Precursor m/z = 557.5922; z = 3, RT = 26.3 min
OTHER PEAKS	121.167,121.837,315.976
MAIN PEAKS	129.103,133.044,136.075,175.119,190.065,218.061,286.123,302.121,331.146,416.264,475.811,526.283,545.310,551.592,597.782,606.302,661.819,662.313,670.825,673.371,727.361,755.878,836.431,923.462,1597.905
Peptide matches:
- C[Carbamidomethyl]GIEC[Carbamidomethyl]KSYQEGLAR 0.99
Chemical formula: C68H111N21O24S2
Calculated mass: 1669.7552 Da
Mass error: -0.3 ppm
Backbone bonds with an ion: 11 of 13
Protein: Protein AAR2 homolog (AAR2, Q9Y312)
Residues: 181-194
Protein's organism: Homo sapiens
Precursor neutral mass: 1669.755 Da
Order not shown by the fragments: G11-A13
Fragment annotation: a1 (133.044), imm(Y) (136.075), y1 (175.119), a2 (190.065), b2 (218.061), b3 (331.146), y4 (416.264), y9 2+ (526.283), y5 (545.310), precursor-H2O 3+ (551.592), y10-NH3 2+ (597.782), y10 2+ (606.302), y11-H2O 2+ (661.819), y11-NH3 2+ (662.313), y11 2+ (670.825), y6 (673.371), y12 2+ (727.361), y13 2+ (755.878), y7 (836.431), y8 (923.462)

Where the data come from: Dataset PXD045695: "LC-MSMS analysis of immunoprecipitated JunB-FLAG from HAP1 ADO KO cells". Species sampled: Homo sapiens. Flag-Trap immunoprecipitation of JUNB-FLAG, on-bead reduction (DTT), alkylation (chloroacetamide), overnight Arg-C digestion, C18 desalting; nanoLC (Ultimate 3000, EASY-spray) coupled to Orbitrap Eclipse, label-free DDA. Mass spectrometer: Orbitrap Eclipse. Fragmentation method: HCD.